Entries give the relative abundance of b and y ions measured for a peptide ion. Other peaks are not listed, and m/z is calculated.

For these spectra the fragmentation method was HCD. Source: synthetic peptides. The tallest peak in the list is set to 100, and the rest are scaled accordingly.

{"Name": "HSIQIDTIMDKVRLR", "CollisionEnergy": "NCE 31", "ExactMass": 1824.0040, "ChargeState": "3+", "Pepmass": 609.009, "mass_to_charge": [175.119, 225.098, 288.203, 290.166, 336.237, 338.182, 393.751, 398.203, 444.304, 459.271, 466.241, 515.813, 543.373, 566.337, 579.325, 623.850, 671.468, 680.392, 694.352, 744.422, 786.494, 795.400, 800.964, 825.953, 844.480, 908.484, 917.535, 1154.551], "rel": [29, 69, 8, 9, 39, 10, 2, 1, 2, 3, 8, 2, 1, 42, 3, 15, 13, 17, 7, 34, 2, 4, 69, 2, 100, 1, 2, 3], "annotation": ["y1", "b2", "y2", "b5^2", "y5^2", "b3", "y6^2", "b7^2", "y3", "y7^2", "b4", "y8^2", "y4", "y9^2", "b5", "y10^2", "y5", "y11^2", "b6", "y12^2", "y6", "b7", "y13^2", "b14^2", "y14^2", "b8", "y7", "b10"]}

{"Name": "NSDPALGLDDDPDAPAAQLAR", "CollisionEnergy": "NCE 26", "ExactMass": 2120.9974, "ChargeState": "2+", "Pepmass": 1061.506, "mass_to_charge": [175.119, 202.082, 246.156, 317.109, 359.240, 414.162, 485.199, 487.299, 558.336, 598.283, 629.373, 655.305, 726.426, 734.357, 762.868, 768.389, 819.410, 854.929, 883.416, 903.455, 912.490, 960.969, 998.443, 1004.485, 1009.543, 1113.469, 1124.569, 1210.522, 1239.596, 1325.549, 1354.623, 1396.586, 1467.707, 1524.729, 1564.676, 1635.713, 1637.813, 1708.850, 1763.772, 1805.903, 1876.856], "rel": [10, 16, 11, 16, 12, 9, 35, 13, 10, 71, 3, 21, 68, 1, 2, 28, 11, 1, 4, 100, 2, 9, 3, 1, 93, 13, 19, 1, 19, 2, 42, 7, 14, 67, 1, 1, 15, 3, 1, 4, 1], "annotation": ["y1", "b2", "y2", "b3", "y3", "b4", "b5", "y4", "y5", "b6", "y6", "b7", "y7", "y14^2", "y15^2", "b8", "y16^2", "y17^2", "b9", "y18^2", "y9", "y19^2", "b10", "y20^2", "y10", "b11", "y11", "b12", "y12", "b13", "y13", "b14", "y14", "y15", "b16", "b17", "y16", "y17", "b18", "y18", "b19"]}

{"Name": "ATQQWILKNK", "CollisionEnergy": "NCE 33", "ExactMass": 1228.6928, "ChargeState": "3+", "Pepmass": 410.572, "mass_to_charge": [147.113, 173.092, 251.671, 261.156, 308.213, 389.251, 401.253, 429.209, 465.282, 502.335, 529.311, 579.835, 615.419, 801.498, 929.557], "rel": [50, 27, 6, 100, 6, 60, 7, 5, 4, 92, 5, 5, 41, 32, 8], "annotation": ["y1", "b2", "y4^2", "y2", "y5^2", "y3", "y6^2", "b4", "y7^2", "y4", "y8^2", "y9^2", "y5", "y6", "y7"]}

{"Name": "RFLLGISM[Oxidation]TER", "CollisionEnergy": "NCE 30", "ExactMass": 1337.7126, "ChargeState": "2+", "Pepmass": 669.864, "mass_to_charge": [175.119, 304.162, 530.345, 700.450, 787.482, 809.382, 922.466, 934.518, 1035.550, 1035.566, 1164.608, 1182.619], "rel": [100, 9, 16, 44, 17, 6, 6, 7, 15, 15, 36, 26], "annotation": ["y1", "y2", "b4", "b6", "b7", "y7", "y8", "b8", "y9", "b9", "b10", "y10"]}

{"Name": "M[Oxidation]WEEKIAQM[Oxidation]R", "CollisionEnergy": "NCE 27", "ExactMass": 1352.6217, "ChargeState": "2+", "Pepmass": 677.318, "mass_to_charge": [175.119, 322.154, 334.122, 381.718, 446.239, 450.213, 463.165, 510.761, 521.250, 592.207, 603.800, 634.334, 720.302, 762.429, 833.386, 891.472, 904.423, 1020.514, 1032.482, 1179.517, 1206.594], "rel": [18, 14, 77, 3, 9, 23, 59, 21, 100, 45, 21, 84, 12, 48, 33, 56, 11, 54, 5, 5, 5], "annotation": ["y1", "y2", "b2", "y6^2", "y7^2", "y3", "b3", "y8^2", "y4", "b4", "y9^2", "y5", "b5", "y6", "b6", "y7", "b7", "y8", "b8", "b9", "y9"]}